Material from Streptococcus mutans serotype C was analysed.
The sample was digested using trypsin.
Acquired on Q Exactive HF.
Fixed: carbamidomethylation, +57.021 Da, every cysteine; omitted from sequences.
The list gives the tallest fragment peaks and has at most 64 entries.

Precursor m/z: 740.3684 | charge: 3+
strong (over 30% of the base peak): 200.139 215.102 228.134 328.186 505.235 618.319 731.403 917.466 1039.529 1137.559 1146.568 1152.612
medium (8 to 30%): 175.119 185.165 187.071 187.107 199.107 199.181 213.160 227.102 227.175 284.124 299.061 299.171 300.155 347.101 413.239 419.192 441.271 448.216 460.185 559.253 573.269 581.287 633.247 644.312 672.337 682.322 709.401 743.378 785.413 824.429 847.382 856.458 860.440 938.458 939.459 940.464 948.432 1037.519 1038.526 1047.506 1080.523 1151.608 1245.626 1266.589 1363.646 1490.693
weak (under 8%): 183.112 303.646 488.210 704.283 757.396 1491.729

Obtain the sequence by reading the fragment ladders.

The precursor m/z of 740.3684 at charge 3+ translates to a neutral mass of 2218.083 Da.

The y series goes from the C-terminus, and its starting value is water plus a proton (19.018):
y1 175.119: +156.101 = R
y(n) 448.216: +273.097 = a gap consistent with C(+57.02) + L/I, or S + W
y(n) 505.235: +57.019 = G
y(n) 618.319: +113.084 = L/I
y(n) 731.403: +113.084 = L/I
y(n) 860.440: +129.037 = E
y(n) 917.466: +57.026 = G
y(n) 1080.523: +163.057 = Y
y(n) 1137.559: +57.036 = G
y(n) 1266.589: +129.030 = E
y(n) 1363.646: +97.057 = P
Subtract the last y ion from the whole peptide (MH+): 855.44 = unidentified residues

b series, reading in from the N-terminus, initial value a proton (1.007):
b2 213.160: +212.153 = a gap consistent with L/I + V
b(n) 559.253: +346.093 = a gap consistent with C(+57.02) + W
b(n) 672.337: +113.084 = L/I
b(n) 785.413: +113.076 = L/I
b(n) 856.458: +71.045 = A

These steps get as far as (212.153 Da)(346.093 Da)LLAPEGYGELLG(273.097 Da)R, leaving the gaps open. L stands for leucine or isoleucine, which have the same mass.

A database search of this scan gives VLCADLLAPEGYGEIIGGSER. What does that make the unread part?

The gap of 212.153 is VL, calculated 212.152.
The gap of 346.093 is C[Carbamidomethyl]AD, calculated 346.095.
The gap of 273.097 is GSE, calculated 273.096.
The peptide's calculated mass is 2218.094 Da.

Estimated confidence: confident, 99%
Ion assignments: y5 505.235, y6 618.319, y9 917.466, y7 731.403, y11 1137.559, int IGG 228.134, int PEG 284.124, y13 1363.646, y1 175.119, y4 448.216, int PEGYGE 633.247, int CAD 347.101, y12 1266.589, a2 185.165, int LCAD 460.185, b6 672.337, y8 860.440, b8 856.458, b5 559.253, y13 2+ 682.322, y10 1080.523, int ADL 300.155, b7 785.413, b2 213.160, int ADLL 413.239, y5-NH3 488.210